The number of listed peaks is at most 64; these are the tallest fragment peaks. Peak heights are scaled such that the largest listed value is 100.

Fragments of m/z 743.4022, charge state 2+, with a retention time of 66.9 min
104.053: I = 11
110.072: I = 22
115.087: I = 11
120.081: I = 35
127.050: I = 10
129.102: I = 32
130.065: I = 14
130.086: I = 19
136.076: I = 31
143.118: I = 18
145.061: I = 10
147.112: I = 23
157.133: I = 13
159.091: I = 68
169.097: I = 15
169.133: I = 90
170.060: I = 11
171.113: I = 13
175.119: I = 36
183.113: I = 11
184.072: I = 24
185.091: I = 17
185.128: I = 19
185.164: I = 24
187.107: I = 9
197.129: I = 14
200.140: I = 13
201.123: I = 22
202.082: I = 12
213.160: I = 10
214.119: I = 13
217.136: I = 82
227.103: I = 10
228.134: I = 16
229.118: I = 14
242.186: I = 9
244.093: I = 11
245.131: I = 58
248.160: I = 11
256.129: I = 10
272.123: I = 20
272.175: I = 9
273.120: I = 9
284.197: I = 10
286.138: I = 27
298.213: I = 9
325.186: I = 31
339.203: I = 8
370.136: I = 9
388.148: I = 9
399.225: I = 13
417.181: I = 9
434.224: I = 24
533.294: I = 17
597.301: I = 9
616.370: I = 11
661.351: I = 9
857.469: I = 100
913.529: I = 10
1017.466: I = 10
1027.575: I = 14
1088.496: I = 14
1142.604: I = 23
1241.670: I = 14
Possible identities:
1. LMVDGLPVQVTGEK	firm
Formula: C65H112N16O21S; Precursor mass error: -0.7 ppm; Share of listed intensity explained: 38%; Backbone bonds with an ion: 8 of 13; From protein: Glyceraldehyde-3-phosphate dehydrogenase (PANT1444_LOCUS2241, A0A7S0E1T7); Location: 66-79; Protein's organism: Phaeocystis antarctica; Residues whose order the peaks leave open: L1-M2, G5-L6, P7-V8, T11-E13
Fragment matches:
104.053,imm(M)
129.102,y1-H2O
130.086,y1-NH3
147.112,y1
217.136,a2
245.131,b2
272.123,internal-VDG
286.138,internal-DGL
325.186,internal-PVQ
434.224,y4
533.294,y5
661.351,y6
857.469,y8
1027.575,y10
1142.604,y11
1241.670,y12

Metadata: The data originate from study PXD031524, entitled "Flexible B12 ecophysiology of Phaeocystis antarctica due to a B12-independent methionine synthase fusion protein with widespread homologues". Species sampled: Phaeocystis antarctica. Tryptic digests of culture proteins; trap and C18 reverse-phase nano-LC (140 min gradient) on a Q Exactive Orbitrap, data-dependent top-10 MS2, label-free. Peptides were generated by digestion with trypsin. Which instrument? Q Exactive.